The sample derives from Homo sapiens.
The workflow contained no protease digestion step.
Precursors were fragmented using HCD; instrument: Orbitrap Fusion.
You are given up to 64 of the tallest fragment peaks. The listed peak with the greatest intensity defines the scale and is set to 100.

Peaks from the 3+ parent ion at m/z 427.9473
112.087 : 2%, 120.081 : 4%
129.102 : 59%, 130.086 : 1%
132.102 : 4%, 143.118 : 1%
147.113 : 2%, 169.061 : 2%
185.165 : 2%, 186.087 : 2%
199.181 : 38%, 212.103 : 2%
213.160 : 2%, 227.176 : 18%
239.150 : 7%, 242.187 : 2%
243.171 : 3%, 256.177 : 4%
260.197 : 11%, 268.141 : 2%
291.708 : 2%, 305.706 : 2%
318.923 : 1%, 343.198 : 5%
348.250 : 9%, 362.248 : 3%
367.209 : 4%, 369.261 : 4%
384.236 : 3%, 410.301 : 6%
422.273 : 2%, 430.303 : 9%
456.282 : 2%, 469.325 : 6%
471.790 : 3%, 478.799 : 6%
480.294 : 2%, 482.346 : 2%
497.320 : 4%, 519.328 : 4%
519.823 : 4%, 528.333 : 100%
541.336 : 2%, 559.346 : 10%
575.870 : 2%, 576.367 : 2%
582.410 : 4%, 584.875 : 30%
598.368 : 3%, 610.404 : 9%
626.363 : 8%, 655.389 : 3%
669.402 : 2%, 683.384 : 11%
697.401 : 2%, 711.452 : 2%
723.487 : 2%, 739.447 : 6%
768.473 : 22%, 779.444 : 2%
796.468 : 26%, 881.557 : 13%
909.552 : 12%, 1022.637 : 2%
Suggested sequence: LLVRQIEGLKL
Probability: 0.99
PTMs: none
Theoretical neutral mass: 1280.8180 Da
Cleavages seen: 10 of 10
Source protein: Lon protease homolog 2, peroxisomal (LONP2, Q86WA8)
Precursor neutral mass: 1280.820 Da
Stretches of unproven order: none
Peak identities: y9++ (528.33) | a2 (199.18) | y10++ (584.88) | b2 (227.18) | a8 (881.56) | b8 (909.55) | y2 (260.20) | y5 (559.35) | y4 (430.30) | b5 (610.40) | y8++ (478.80) | y9-NH3++ (519.82) | LVRQ internal (497.32) | LVR internal (369.26) | a5 (582.41) | VR internal (256.18) | y9-H2O++ (519.33) | y1 (132.10) | y2-NH3 (243.17) | VRQ internal (384.24) | b6++ (362.25) | LV-CO internal (185.17) | b6 (723.49) | y5-H2O (541.34) | b4 (482.35) | y10-NH3++ (576.37) | y2-H2O (242.19) | LV internal (213.16) | b5++ (305.71) | parent-NH3+++ (422.27) | b9 (1022.64) | R-NH3 immonium (112.09) | b10++ (575.87)